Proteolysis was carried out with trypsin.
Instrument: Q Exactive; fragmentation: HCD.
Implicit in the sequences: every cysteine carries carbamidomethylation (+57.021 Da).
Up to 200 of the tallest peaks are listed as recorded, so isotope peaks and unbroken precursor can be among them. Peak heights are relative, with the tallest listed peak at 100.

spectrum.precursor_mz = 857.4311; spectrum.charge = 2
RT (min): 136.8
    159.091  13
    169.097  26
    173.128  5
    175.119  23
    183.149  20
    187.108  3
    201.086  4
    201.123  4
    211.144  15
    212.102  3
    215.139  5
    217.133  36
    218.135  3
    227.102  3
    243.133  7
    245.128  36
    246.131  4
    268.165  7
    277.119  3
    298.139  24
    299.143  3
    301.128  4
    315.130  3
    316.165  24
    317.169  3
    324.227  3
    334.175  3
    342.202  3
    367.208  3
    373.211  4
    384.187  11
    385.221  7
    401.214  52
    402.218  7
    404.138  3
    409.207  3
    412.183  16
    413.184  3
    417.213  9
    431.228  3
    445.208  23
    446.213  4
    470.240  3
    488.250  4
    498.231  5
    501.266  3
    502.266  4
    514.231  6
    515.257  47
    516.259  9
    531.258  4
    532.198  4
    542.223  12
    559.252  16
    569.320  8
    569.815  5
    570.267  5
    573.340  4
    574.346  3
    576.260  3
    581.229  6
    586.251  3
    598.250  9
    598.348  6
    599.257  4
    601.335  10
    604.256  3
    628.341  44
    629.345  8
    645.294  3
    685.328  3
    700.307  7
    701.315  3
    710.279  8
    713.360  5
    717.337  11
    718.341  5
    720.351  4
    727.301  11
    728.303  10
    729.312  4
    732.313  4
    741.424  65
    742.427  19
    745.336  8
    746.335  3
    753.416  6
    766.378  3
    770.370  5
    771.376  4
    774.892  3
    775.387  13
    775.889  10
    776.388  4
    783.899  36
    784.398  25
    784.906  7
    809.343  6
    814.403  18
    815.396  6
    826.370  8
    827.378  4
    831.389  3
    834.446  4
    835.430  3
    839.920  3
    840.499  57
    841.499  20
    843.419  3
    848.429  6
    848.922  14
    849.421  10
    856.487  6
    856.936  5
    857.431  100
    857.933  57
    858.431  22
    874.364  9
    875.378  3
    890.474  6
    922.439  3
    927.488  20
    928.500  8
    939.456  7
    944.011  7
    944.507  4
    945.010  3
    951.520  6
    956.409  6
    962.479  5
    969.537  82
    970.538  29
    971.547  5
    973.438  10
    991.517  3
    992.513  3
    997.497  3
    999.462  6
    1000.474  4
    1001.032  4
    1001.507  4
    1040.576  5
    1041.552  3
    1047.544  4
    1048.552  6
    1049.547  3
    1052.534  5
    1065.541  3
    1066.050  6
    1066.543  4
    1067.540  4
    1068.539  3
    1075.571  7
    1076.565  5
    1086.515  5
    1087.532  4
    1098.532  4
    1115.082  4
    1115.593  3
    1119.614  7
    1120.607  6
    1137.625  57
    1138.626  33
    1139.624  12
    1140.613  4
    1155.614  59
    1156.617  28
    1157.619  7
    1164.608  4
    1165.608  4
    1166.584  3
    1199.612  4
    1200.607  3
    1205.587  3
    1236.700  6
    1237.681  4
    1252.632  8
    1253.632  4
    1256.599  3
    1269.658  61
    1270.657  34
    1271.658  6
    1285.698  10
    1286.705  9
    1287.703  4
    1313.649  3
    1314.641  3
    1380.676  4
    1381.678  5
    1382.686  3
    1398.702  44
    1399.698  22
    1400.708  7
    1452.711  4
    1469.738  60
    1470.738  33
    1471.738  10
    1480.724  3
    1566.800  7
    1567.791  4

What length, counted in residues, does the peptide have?
The peptide has 14 residues.

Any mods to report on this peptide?
Negative.

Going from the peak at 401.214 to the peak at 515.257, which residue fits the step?
Delta = 114.043; match: asparagine (N) (residue mass 114.043).

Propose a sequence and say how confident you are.
FPAENWEVLLNPER (99%)

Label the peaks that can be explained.
p++ (857.43); y8 (969.54); y6 (741.42); y10 (1269.66); y12 (1469.74); y9 (1155.61); p++ iso1 (857.93); y7 (840.50); y3 (401.21); y4 (515.26); y5 (628.34); y11 (1398.70); y13++ (783.90); a2 (217.13); b2 (245.13); y10 iso1 (1270.66); y12 iso1 (1470.74); y8 iso1 (970.54); y9 iso1 (1156.62); int. PA (169.10); y13++ iso1 (784.40); b3 (316.17); int. PAE (298.14); b4 (445.21); y1 (175.12); p++ iso2 (858.43); y11 iso1 (1399.70); y7 iso1 (841.50); y6 iso1 (742.43); b5 (559.25); int. PAEN (412.18); p-NH3++ (848.92); imm W (159.09); y13-NH3++ (775.39); b5-NH3 (542.22); int. PAENWE (727.30); a6 (717.34); y3-NH3 (384.19); y13-NH3++ iso1 (775.89); p-NH3++ iso1 (849.42); y12 iso2 (1471.74); b8 (973.44); int. PAENWE iso1 (728.30); a4 (417.21); y4 iso1 (516.26); b7 (874.36); y10-NH3 (1252.63); b6 (745.34); y5 iso1 (629.35); y13++ iso2 (784.91); y3 iso1 (402.22); y9 iso2 (1157.62); y13 (1566.80); y11 iso2 (1400.71); y10 iso2 (1271.66); y8-H2O (951.52); b8-NH3 (956.41); p-H2O++ (848.43); b9 (1086.52); y11-NH3 (1381.68); y8 iso2 (971.55); a6 iso1 (718.34); y4-NH3 (498.23); b2 iso1 (246.13); y13 iso1 (1567.79); y10-NH3 iso1 (1253.63); b10 (1199.61); int. PAENWE iso2 (729.31); y12-NH3 (1452.71); b4 iso1 (446.21); a5 (531.26); int. AE (201.09); y13-NH3++ iso2 (776.39); int. NW (301.13); y13-H2O++ (774.89); b3 iso1 (317.17); int. EVL (342.20); int. AEN (315.13); int. PAEN iso1 (413.18); int. NP (212.10); b10 iso1 (1200.61); int. PE (227.10); y11-NH3 iso1 (1382.69); a2 iso1 (218.14); b11 (1313.65); b6 iso1 (746.34); int. PAE iso1 (299.14)
Probably mixed in: LGYPAVSLCGWQVPIITDNVHTK, charge 3, m/z 856.78; its peaks: b3 (334.18); y3 (385.22); b4 (431.23); b5 (502.27); b6 (601.34); y6 (713.36); y7 (814.40); y8 (927.49); y9 (1040.58); y10 (1137.63); y11 (1236.70)